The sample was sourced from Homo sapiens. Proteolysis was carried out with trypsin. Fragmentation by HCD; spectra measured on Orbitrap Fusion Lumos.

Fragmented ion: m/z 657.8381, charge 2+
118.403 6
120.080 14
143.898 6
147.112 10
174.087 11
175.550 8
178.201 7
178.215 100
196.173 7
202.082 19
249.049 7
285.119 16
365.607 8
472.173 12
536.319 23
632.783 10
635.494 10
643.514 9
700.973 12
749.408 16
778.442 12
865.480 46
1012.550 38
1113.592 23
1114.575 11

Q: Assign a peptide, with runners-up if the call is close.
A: NSTFSEIFK[+114.0429]K (prob. 90%); or NSTFSEIFKK[+114.0429] (prob. 10%)

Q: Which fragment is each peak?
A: {"y1 +K": 147.112, "y3 +FK[+114.0429]": 536.319, "y5 +EI": 778.442, "y6 +S": 865.480, "y7 +F": 1012.550, "y8 +T": 1113.592, "b2 +NS": 202.082, "b3-H2O": 285.119, "a2": 174.087, "imm. F": 120.080}